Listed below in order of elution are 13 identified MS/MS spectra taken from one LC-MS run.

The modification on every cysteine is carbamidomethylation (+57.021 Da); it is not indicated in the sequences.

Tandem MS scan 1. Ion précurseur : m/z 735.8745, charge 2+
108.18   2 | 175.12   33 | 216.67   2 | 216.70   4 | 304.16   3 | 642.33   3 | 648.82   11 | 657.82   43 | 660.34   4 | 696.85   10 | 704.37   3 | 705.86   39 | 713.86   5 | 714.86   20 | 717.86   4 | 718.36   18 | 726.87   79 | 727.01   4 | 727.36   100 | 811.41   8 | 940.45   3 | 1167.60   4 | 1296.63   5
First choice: PNNLTRDEARER
Certainty: 90%
Modifications: none | Chemical formula: C58H99N23O22 | Intensity explained: 61% | Observed mass: 1469.734 Da
Peak annotations: {"y1": 175.12, "y2": 304.16, "y5-18": 642.33, "b11^2+": 648.82, "y5": 660.34, "precursor-18^2+": 726.87, "precursor-17^2+": 727.36, "b7": 811.41, "b8": 940.45, "b11": 1296.63}

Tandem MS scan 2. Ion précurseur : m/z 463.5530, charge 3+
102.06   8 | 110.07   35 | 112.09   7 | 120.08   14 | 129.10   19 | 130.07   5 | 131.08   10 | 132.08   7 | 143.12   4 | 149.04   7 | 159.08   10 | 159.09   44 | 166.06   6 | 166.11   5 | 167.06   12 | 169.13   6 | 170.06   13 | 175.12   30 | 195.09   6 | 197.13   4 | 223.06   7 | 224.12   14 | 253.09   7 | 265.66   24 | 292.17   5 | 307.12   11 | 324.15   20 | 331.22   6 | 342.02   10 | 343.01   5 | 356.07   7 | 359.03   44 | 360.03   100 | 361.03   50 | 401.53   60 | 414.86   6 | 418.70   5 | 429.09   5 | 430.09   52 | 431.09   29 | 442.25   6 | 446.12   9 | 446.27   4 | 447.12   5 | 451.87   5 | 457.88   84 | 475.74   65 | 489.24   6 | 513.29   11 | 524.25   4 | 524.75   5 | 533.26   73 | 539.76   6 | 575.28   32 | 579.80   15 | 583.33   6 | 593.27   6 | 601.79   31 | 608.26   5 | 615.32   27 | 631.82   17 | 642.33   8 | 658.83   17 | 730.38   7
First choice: WHDGSFEAQRR
Certainty: 99%
Modifications: none | Chemical formula: C60H85N21O18 | Intensity explained: 47% | Observed mass: 1387.637 Da
Peak annotations: {"Imm-E": 102.06, "Imm-H": 110.07, "Imm-R-17": 112.09, "Imm-F": 120.08, "Imm-W": 159.09, "y2^2+": 166.11, "y1": 175.12, "internal HD": 253.09, "y4^2+": 265.66, "b2": 324.15, "y2": 331.22, "y10^3+": 401.53, "y3-17": 442.25, "precursor-17^3+": 457.88, "y8^2+": 475.74, "y4-17": 513.29, "y9-18^2+": 524.25, "y9-17^2+": 524.75, "y9^2+": 533.26, "y10-17^2+": 593.27, "y10^2+": 601.79, "y5-17": 642.33}

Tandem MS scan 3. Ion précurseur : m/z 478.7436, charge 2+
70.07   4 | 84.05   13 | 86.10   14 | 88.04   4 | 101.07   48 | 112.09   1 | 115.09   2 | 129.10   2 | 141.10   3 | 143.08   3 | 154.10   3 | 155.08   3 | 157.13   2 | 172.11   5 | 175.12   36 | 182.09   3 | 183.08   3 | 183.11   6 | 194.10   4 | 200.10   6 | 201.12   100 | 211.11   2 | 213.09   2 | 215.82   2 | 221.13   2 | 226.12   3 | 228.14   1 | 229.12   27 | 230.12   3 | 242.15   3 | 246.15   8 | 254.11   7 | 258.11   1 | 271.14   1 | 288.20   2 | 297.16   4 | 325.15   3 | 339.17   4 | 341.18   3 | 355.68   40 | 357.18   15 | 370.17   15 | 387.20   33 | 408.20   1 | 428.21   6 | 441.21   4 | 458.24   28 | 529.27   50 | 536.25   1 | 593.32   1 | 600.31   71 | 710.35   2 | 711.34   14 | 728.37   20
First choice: DLQAAAPDR
Certainty: 99%
Modifications: none | Chemical formula: C39H65N13O15 | Intensity explained: 88% | Observed mass: 955.473 Da
Peak annotations: {"Imm-P": 70.07, "Imm-Q-17": 84.05, "Imm-L/I": 86.10, "a1": 88.04, "Imm-Q": 101.07, "Imm-R-17": 112.09, "internal AA-28": 115.09, "internal AA": 143.08, "internal QA-28": 172.11, "y1": 175.12, "internal QA": 200.10, "a2": 201.12, "b2-18": 211.11, "internal PD": 213.09, "b2": 229.12, "internal LQ": 242.15, "internal QAA": 271.14, "b3-18": 339.17, "y7-18^2+": 355.68, "b3": 357.18, "y3-17": 370.17, "y3": 387.20, "b4": 428.21, "y4-17": 441.21, "y4": 458.24, "y5": 529.27, "y6": 600.31, "y7-17": 711.34, "y7": 728.37}

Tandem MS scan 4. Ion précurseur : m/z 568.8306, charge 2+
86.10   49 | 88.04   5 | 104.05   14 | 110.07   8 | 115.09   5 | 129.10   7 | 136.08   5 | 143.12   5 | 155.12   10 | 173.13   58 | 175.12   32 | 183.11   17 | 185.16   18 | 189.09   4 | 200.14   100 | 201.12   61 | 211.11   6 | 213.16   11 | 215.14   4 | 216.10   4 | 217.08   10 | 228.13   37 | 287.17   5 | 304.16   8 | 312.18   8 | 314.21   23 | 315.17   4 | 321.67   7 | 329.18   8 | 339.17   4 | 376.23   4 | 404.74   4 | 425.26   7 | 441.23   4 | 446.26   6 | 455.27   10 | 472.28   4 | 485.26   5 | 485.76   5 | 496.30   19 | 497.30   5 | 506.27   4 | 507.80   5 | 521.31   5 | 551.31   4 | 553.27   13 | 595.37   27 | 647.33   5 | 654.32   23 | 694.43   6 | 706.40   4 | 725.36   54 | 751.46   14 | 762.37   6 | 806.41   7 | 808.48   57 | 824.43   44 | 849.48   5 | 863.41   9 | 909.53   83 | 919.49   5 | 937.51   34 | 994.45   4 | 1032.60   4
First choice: NLTGGVVALHR
Certainty: 99%
Modifications: none | Chemical formula: C49H85N17O14 | Intensity explained: 48% | Observed mass: 1135.647 Da
Peak annotations: {"Imm-L/I": 86.10, "Imm-H": 110.07, "y1": 175.12, "a2": 200.14, "b2-17": 211.11, "internal LT": 215.14, "internal TGG": 216.10, "b2": 228.13, "internal TGGV": 315.17, "b3": 329.18, "y7^2+": 376.23, "y8^2+": 404.74, "y3": 425.26, "y9-18^2+": 446.26, "y9^2+": 455.27, "y4": 496.30, "y5": 595.37, "y6": 694.43, "y7": 751.46, "y8": 808.48, "y9": 909.53}
Likely co-fragmented peptide: TVIVATGSAYR/2 at m/z 569.32, with b2 201.12, b3 314.21, y5 553.27, y6 654.32, y7 725.36, y8 824.43, y9 937.51

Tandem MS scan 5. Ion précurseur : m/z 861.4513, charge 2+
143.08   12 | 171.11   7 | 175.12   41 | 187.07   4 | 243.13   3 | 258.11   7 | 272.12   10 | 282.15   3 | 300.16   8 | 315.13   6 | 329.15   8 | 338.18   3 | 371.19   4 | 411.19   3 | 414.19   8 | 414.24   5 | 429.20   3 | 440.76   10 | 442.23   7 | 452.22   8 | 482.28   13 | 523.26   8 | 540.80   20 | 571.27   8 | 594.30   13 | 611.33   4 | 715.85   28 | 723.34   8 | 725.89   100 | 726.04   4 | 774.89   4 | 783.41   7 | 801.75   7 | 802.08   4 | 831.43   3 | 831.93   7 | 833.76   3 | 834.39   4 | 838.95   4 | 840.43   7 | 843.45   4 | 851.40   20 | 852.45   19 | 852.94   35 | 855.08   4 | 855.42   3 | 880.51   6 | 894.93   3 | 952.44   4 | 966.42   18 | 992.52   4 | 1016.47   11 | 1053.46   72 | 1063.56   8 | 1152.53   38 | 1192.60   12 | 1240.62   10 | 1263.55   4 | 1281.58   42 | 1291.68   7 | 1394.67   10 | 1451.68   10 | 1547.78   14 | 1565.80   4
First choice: VGDAAVEAELREHVAR
Certainty: 99%
Modifications: none | Chemical formula: C72H120N24O25 | Intensity explained: 50% | Observed mass: 1720.888 Da
Peak annotations: {"internal AA": 143.08, "internal AV": 171.11, "y1": 175.12, "internal DA": 187.07, "internal EL": 243.13, "internal DAA": 258.11, "b3": 272.12, "internal AVE-18": 282.15, "internal AVE": 300.16, "internal GDAA": 315.13, "internal AAVE": 371.19, "internal VEAE": 429.20, "y4": 482.28, "y9^2+": 540.80, "y5-17": 594.30, "y5": 611.33, "y13^2+": 725.89, "y14-17^2+": 774.89, "y14^2+": 783.41, "precursor-18^2+": 852.45, "precursor-17^2+": 852.94, "y7": 880.51, "y8-17": 992.52, "y9-17": 1063.56, "y10-17": 1192.60, "b12": 1240.62, "y11-17": 1291.68, "b15": 1547.78, "y14": 1565.80}

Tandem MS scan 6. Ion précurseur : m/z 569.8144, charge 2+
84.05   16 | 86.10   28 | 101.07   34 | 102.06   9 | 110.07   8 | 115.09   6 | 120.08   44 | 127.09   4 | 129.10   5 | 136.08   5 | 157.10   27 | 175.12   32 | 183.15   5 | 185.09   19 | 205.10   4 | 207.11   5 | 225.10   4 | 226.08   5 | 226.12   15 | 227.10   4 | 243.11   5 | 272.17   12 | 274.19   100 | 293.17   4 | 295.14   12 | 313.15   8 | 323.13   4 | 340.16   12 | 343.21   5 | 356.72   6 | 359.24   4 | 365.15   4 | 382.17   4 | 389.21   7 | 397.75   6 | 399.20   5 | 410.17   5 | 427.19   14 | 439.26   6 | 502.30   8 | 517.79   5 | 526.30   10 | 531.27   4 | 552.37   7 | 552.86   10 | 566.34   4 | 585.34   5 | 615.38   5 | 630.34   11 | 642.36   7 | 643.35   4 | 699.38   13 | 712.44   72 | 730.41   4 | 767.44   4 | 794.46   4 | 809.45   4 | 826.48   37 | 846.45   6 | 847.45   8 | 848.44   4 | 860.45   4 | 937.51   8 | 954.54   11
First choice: SPQNPLLDVR
Certainty: 99%
Modifications: none | Chemical formula: C49H83N15O16 | Intensity explained: 67% | Observed mass: 1137.614 Da
Peak annotations: {"Imm-Q-17": 84.05, "Imm-L/I": 86.10, "Imm-Q": 101.07, "a2": 157.10, "y1": 175.12, "b2": 185.09, "internal PQ": 226.12, "internal QN": 243.11, "y2": 274.19, "b3-18": 295.14, "b3": 313.15, "internal PQN": 340.16, "y6^2+": 356.72, "y3": 389.21, "a4": 399.20, "b4-17": 410.17, "b4": 427.19, "internal PLLD": 439.26, "y4": 502.30, "y9-17^2+": 517.79, "y9^2+": 526.30, "y5": 615.38, "y6": 712.44, "y7-17": 809.45, "y7": 826.48, "y8-17": 937.51, "y8": 954.54}

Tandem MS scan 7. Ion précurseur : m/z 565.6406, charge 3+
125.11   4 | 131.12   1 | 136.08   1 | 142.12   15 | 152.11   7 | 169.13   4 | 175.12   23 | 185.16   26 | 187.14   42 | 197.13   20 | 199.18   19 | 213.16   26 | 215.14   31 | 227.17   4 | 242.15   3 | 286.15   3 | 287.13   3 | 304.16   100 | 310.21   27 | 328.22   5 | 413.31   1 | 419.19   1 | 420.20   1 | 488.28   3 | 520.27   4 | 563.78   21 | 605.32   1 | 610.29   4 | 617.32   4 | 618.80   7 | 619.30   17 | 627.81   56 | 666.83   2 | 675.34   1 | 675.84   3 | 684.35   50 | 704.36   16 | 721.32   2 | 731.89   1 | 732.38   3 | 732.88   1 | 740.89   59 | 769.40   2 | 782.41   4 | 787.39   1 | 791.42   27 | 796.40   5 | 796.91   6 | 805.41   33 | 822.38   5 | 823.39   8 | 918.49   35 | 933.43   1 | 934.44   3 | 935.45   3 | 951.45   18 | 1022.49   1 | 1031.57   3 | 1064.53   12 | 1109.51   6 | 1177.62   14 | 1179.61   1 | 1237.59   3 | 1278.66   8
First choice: LTLIQSSLTYRDER
Certainty: 99%
Modifications: none | Chemical formula: C73H123N21O25 | Intensity explained: 67% | Observed mass: 1693.900 Da
Peak annotations: {"Imm-Y": 136.08, "y1": 175.12, "a2": 187.14, "b2-18": 197.13, "internal LI-28": 199.18, "b2": 215.14, "internal LI": 227.17, "internal IQ": 242.15, "y2-18": 286.15, "y2-17": 287.13, "y2": 304.16, "b3-18": 310.21, "b3": 328.22, "y3": 419.19, "y6^2+": 420.20, "y8^2+": 520.27, "y9^2+": 563.78, "y10-18^2+": 618.80, "y10-17^2+": 619.30, "y10^2+": 627.81, "y11-18^2+": 675.34, "y11^2+": 684.35, "y5-17": 721.32, "y12-18^2+": 731.89, "y12-17^2+": 732.38, "y12^2+": 740.89, "y13-18^2+": 782.41, "y13^2+": 791.42, "y6-17": 822.38, "y7-17": 935.45, "y8-17": 1022.49, "y10-17": 1237.59}
Likely co-fragmented peptide: VLITSELAER/2 at m/z 565.82, with b2 213.16, y4 488.28, y5 617.32, y6 704.36, y7 805.41, y8 918.49, y9 1031.57

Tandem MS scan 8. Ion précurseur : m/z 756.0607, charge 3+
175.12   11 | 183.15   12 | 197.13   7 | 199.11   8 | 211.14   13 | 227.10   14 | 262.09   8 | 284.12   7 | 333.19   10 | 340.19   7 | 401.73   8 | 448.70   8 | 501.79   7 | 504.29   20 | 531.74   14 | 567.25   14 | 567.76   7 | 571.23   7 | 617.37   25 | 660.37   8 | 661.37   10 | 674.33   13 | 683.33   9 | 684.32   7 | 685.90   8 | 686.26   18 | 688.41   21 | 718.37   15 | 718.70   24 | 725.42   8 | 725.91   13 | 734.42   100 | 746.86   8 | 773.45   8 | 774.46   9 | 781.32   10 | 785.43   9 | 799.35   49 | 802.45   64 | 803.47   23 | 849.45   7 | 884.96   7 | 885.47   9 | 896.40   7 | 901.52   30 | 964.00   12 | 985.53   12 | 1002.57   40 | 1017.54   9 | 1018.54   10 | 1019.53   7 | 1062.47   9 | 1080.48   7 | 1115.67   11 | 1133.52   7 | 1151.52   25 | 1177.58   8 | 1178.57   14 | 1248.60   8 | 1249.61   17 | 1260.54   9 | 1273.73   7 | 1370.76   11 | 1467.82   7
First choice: LPEGTADDPPSALTVNALSNRK
Certainty: 98%
Modifications: none | Chemical formula: C96H160N28O35 | Intensity explained: 68% | Observed mass: 2265.160 Da
Peak annotations: {"a2": 183.15, "internal PE-28": 199.11, "b2": 211.14, "internal PE": 227.10, "internal PEG": 284.12, "b3": 340.19, "y7^2+": 401.73, "y9^2+": 501.79, "y4": 504.29, "internal PEGTAD": 571.23, "y5": 617.37, "b7": 684.32, "y13^2+": 685.90, "y6": 688.41, "y21^3+": 718.37, "y21^3+ isotope": 718.70, "y14-18^2+": 725.42, "y14-17^2+": 725.91, "y14^2+": 734.42, "y7-17": 785.43, "b8": 799.35, "y7": 802.45, "y16^2+": 849.45, "y17^2+": 884.96, "y17^2+ isotope": 885.47, "b9": 896.40, "y8": 901.52, "y19^2+": 964.00, "y9": 1002.57, "y20-18^2+": 1019.53, "b11-18": 1062.47, "b11": 1080.48, "b12-18": 1133.52, "b12": 1151.52, "y12": 1273.73, "y13": 1370.76, "y14": 1467.82}

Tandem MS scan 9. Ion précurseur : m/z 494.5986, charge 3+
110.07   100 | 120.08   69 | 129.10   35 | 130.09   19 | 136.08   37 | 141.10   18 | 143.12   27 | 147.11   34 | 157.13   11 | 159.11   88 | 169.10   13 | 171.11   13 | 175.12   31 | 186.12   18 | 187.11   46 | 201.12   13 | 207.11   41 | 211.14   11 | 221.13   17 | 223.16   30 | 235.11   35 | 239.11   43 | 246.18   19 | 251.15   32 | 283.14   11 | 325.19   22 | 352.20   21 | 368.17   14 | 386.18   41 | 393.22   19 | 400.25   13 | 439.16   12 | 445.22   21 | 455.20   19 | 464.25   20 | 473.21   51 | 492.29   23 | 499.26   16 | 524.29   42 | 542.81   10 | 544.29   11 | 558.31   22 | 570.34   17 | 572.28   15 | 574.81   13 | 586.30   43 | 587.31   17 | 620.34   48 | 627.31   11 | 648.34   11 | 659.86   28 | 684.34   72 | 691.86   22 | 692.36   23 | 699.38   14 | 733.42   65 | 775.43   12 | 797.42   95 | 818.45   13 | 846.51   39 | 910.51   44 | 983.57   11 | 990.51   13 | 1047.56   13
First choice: VSFTHIIGYAM(ox)VK
Certainty: 99%
Modifications: oxidation on M11 | Chemical formula: C69H108N16O18S | Intensity explained: 81% | Observed mass: 1480.774 Da
Peak annotations: {"Imm-H": 110.07, "Imm-F": 120.08, "y1-18": 129.10, "y1-17": 130.09, "Imm-Y": 136.08, "internal IG-28": 143.12, "y1": 147.11, "a2": 159.11, "b2-18": 169.10, "internal IG": 171.11, "b2": 187.11, "internal SF-28": 207.11, "internal HI-28": 223.16, "internal SF": 235.11, "internal TH": 239.11, "y2": 246.18, "internal HI": 251.15, "internal THI": 352.20, "internal FTH-18": 368.17, "internal FTH": 386.18, "y3": 393.22, "y4-64": 400.25, "internal GYAM(ox)": 439.16, "y4": 464.25, "internal SFTH": 473.21, "y9-64^2+": 492.29, "internal FTHI": 499.26, "y9^2+": 524.29, "y10-64^2+": 542.81, "a5": 544.29, "b5": 572.28, "y10^2+": 574.81, "y6-64": 620.34, "y5": 627.31, "y11^2+": 648.34, "y12-64^2+": 659.86, "y6": 684.34, "y12^2+": 691.86, "y12^2+ isotope": 692.36, "y7-64": 733.42, "y7": 797.42, "y8-64": 846.51, "y8": 910.51, "y9-64": 983.57, "y9": 1047.56}

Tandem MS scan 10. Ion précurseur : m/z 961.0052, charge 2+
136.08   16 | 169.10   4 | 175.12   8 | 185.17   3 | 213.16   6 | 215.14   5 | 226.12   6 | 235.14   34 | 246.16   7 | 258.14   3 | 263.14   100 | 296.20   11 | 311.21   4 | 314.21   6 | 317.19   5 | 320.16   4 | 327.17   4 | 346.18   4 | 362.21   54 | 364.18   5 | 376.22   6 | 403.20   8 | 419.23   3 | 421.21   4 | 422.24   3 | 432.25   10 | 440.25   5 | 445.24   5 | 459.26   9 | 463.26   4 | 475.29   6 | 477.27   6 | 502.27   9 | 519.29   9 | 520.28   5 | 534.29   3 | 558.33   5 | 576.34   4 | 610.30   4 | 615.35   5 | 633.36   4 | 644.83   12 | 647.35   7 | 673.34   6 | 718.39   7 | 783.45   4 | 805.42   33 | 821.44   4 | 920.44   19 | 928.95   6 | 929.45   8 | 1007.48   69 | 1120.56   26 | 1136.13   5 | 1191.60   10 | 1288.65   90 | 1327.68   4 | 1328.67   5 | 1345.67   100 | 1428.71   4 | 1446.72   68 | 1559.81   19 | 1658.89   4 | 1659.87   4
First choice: VYVLTGPALSDSAQSSVAR
Certainty: 99%
Modifications: none | Chemical formula: C83H137N23O29 | Intensity explained: 87% | Observed mass: 1919.996 Da
Peak annotations: {"Imm-Y": 136.08, "internal PA": 169.10, "y1": 175.12, "internal VL-28": 185.17, "internal VL": 213.16, "internal LT": 215.14, "internal GPA": 226.12, "a2": 235.14, "y2": 246.16, "internal SVA": 258.14, "b2": 263.14, "internal VLT-18": 296.20, "internal VLT": 314.21, "internal TGPA": 327.17, "b3": 362.21, "internal YVL": 376.22, "b4": 475.29, "internal YVLT": 477.27, "y5-17": 502.27, "y5": 519.29, "b5-18": 558.33, "b5": 576.34, "b6-18": 615.35, "b6": 633.36, "y13^2+": 644.83, "y6": 647.35, "y14^2+": 673.34, "y7": 718.39, "b8-18": 783.45, "y8": 805.42, "y9": 920.44, "y10": 1007.48, "y11": 1120.56, "y12": 1191.60, "y13": 1288.65, "y14": 1345.67, "y15-18": 1428.71, "y15": 1446.72, "y16": 1559.81, "y17": 1658.89}

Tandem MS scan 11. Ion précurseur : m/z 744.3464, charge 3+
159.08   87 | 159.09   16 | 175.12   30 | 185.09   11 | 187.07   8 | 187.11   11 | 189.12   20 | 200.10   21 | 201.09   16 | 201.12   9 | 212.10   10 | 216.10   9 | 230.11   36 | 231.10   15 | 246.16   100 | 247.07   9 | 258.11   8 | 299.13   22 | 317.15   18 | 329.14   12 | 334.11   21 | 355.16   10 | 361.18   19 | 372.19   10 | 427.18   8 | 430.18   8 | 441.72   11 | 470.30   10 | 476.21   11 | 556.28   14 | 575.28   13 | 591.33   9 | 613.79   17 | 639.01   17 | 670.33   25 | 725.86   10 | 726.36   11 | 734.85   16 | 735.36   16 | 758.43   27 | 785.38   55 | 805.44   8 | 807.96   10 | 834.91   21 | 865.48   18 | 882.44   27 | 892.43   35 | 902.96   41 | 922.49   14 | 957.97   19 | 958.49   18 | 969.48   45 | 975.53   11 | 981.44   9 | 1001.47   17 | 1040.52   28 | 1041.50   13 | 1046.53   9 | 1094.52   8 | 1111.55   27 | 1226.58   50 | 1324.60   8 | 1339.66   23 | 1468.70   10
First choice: TGASMDVTEIDAASHGLVDDAR
Certainty: 99%
Modifications: none | Chemical formula: C90H147N27O37S | Intensity explained: 69% | Observed mass: 2230.017 Da
Peak annotations: {"b2": 159.08, "y1": 175.12, "internal DA": 187.07, "internal VT": 201.12, "b3-18": 212.10, "internal GAS": 216.10, "b3": 230.11, "internal TE": 231.10, "y2": 246.16, "internal MD": 247.07, "internal DAA": 258.11, "b4-18": 299.13, "b4": 317.15, "internal SMD": 334.11, "y3": 361.18, "b5-18": 430.18, "y8^2+": 441.72, "y4": 476.21, "y11^2+": 556.28, "y5": 575.28, "y12^2+": 613.79, "y13^2+": 670.33, "y14^2+": 734.85, "y14^2+ isotope": 735.36, "y15^2+": 785.38, "y16^2+": 834.91, "y8": 882.44, "y17^2+": 892.43, "y9": 969.48, "y19^2+": 1001.47, "y10": 1040.52, "y11-17": 1094.52, "y11": 1111.55, "y12": 1226.58, "y13": 1339.66, "y14": 1468.70}

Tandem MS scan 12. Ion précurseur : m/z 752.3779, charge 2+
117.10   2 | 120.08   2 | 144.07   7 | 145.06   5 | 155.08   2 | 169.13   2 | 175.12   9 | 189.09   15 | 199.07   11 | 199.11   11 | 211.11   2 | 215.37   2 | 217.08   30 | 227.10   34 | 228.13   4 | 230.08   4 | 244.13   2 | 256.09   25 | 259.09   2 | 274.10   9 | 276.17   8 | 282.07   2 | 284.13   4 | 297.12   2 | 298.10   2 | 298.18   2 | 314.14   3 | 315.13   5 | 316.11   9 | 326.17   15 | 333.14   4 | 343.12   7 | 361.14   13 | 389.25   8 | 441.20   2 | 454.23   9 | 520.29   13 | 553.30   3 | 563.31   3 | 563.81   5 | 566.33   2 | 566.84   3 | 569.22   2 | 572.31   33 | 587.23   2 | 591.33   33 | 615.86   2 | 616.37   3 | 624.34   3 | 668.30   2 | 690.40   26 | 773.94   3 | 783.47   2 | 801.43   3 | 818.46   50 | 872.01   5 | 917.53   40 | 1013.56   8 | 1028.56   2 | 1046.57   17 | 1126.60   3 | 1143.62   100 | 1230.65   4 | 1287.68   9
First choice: DTGSPEVQVAMLTR
Certainty: 99%
Modifications: none | Chemical formula: C62H106N18O23S | Intensity explained: 88% | Observed mass: 1502.741 Da
Peak annotations: {"internal GS": 145.06, "y1": 175.12, "a2": 189.09, "b2-18": 199.07, "internal PE-28": 199.11, "b2": 217.08, "internal PE": 227.10, "internal VQ": 228.13, "b3-18": 256.09, "b3": 274.10, "y2": 276.17, "internal SPE": 314.14, "internal PEV": 326.17, "a4": 333.14, "b4-18": 343.12, "b4": 361.14, "y3": 389.25, "internal PEVQ": 454.23, "y4": 520.29, "internal PEVQV": 553.30, "y10-18^2+": 563.31, "y10-17^2+": 563.81, "b6-18": 569.22, "y10^2+": 572.31, "b6": 587.23, "y5": 591.33, "internal PEVQVA": 624.34, "b7-18": 668.30, "y6": 690.40, "y7-17": 801.43, "y7": 818.46, "y8": 917.53, "y9-18": 1028.56, "y9": 1046.57, "y10-17": 1126.60, "y10": 1143.62, "y11": 1230.65, "y12": 1287.68}

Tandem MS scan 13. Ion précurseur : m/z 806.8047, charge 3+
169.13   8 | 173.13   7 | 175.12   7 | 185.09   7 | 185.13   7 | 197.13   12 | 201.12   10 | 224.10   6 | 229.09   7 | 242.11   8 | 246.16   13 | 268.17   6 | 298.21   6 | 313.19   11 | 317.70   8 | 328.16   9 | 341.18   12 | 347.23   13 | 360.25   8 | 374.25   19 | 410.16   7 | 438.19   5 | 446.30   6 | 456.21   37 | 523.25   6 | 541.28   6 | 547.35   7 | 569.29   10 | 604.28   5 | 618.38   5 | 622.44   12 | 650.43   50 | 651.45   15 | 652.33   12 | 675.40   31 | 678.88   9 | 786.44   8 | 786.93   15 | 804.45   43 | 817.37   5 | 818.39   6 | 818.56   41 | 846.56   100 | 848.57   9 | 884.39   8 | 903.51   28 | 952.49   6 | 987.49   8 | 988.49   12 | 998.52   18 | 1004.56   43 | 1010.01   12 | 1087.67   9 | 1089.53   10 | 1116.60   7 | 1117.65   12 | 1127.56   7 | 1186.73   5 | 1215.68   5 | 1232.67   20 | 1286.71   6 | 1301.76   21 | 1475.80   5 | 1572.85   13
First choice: IGRLPIPVPSGVDITVEGATVTVK
Certainty: 99%
Modifications: none | Chemical formula: C109H188N28O33 | Intensity explained: 69% | Observed mass: 2417.392 Da
Peak annotations: {"internal PV-28": 169.13, "internal TV-28": 173.13, "internal PS": 185.09, "internal PV": 197.13, "internal TV": 201.12, "internal PSG-18": 224.10, "internal PSG": 242.11, "internal VPSG": 341.18, "y3": 347.23, "b7^2+": 374.25, "y4": 446.30, "internal PSGVD": 456.21, "y5": 547.35, "internal PSGVDI": 569.29, "y6": 618.38, "a6": 622.44, "b6": 650.43, "y7": 675.40, "y8-18": 786.44, "y16^2+": 786.93, "y8": 804.45, "a8": 818.56, "b8": 846.56, "y9": 903.51, "y10": 1004.56, "y11": 1117.65, "b12": 1186.73, "y12": 1232.67, "b13": 1301.76, "y15": 1475.80, "y16": 1572.85}

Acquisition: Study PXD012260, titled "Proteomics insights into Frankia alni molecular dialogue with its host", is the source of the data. The biological material was derived from Frankia alni ACN14a. Proteomic profiling of the nitrogen-fixing actinobacterium Frankia alni ACN14a to define proteins involved in its molecular dialogue with its actinorhizal plant host. The sample: strain: ACN14a. The protein sample was treated with trypsin for digestion. The mass spectrometer was Q Exactive.